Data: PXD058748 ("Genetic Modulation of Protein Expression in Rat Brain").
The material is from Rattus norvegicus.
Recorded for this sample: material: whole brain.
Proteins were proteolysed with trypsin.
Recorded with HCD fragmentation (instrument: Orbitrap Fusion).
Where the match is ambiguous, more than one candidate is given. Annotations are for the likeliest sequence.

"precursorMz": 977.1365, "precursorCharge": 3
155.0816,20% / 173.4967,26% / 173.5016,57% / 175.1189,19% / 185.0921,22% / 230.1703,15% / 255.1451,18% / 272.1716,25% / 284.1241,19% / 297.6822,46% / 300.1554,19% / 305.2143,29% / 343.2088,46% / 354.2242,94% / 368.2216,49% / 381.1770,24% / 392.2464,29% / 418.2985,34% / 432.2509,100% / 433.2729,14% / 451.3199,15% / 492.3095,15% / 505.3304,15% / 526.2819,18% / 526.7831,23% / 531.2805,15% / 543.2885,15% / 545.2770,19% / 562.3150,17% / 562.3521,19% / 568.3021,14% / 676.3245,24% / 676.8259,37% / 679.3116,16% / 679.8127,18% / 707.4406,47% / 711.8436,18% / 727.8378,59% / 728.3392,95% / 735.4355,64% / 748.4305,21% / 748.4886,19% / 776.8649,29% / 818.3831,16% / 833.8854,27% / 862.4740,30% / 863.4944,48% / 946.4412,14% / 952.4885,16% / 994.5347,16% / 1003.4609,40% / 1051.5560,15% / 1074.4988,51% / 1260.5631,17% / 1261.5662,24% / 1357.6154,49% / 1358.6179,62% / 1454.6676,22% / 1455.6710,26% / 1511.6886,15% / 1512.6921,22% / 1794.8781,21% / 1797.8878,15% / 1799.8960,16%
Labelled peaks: 175.1189 (y1 +R) | 272.1716 (y2 +P) | 343.2088 (y3 +A) | 543.2885 (y5 +AE) | 818.3831 (y8 +SGM) | 946.4412 (y10 +GA) | 1003.4609 (y11 +G) | 1074.4988 (y12 +A) | 1260.5631 (y14 +GE) | 1357.6154 (y15 +P) | 679.3116 (y15²⁺) | 1454.6676 (y16 +P) | 727.8378 (y16²⁺) | 1511.6886 (y17 +G) | 392.2464 (b1 +(+304.21)-S) | 255.1451 (y2-NH3) | 994.5347 (b6-CH4SO) | 1051.5560 (b7-CH4SO) | 284.1241 (int(PGE)) | 381.1770 (int(PPGE)) | 305.2143 (cleaved tag) | 679.8127 (y15²⁺ isotope) | 728.3392 (y16²⁺ isotope) | 1261.5662 (y14 isotope) | 1358.6179 (y15 isotope) | 1455.6710 (y16 isotope) | 1512.6921 (y17 isotope)
Best candidate: (+304.21)-SMFLQM(+15.99)GTTTGPPGEAGGASGMAEAPR
Estimated probability: 0.60
Not ruled out: (+304.21)-SM(+15.99)FLQMGTTTGPPGEAGGASGMAEAPR [0.35]
Precursor neutral mass: 2928.388 Da